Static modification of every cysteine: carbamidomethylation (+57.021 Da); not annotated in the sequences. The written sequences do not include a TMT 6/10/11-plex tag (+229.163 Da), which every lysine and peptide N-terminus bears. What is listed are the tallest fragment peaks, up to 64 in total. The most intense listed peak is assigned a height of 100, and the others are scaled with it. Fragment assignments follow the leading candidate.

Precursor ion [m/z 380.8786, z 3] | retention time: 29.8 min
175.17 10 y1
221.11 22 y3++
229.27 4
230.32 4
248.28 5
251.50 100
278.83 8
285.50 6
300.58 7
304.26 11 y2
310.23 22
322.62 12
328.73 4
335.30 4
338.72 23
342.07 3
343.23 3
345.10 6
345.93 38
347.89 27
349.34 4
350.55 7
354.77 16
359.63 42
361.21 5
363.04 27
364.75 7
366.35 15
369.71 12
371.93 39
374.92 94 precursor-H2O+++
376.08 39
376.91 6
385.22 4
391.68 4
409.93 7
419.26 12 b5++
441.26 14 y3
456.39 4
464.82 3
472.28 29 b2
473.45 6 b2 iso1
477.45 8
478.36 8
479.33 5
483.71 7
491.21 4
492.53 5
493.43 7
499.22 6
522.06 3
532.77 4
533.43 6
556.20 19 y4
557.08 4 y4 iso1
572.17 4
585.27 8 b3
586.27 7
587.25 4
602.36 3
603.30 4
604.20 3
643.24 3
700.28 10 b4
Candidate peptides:
1. EILDHER (95%)
Modifications: only the fixed ones; Molecular formula: C46[13C]4H82N13[15N]O16; Calculated monoisotopic mass: 1139.6138 Da; Intensity explained: 28%; Protein: Serine/arginine repetitive matrix protein 3 (Srrm3, Q80WV7)

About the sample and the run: The sample was sourced from Mus musculus. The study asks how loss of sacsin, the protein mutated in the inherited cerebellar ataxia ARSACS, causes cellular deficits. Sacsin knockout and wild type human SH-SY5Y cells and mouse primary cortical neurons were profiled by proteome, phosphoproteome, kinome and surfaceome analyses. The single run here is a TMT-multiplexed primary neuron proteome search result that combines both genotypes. The protease used was trypsin. Fragmentation = CID. Fragment tolerance: 0.5 m/z.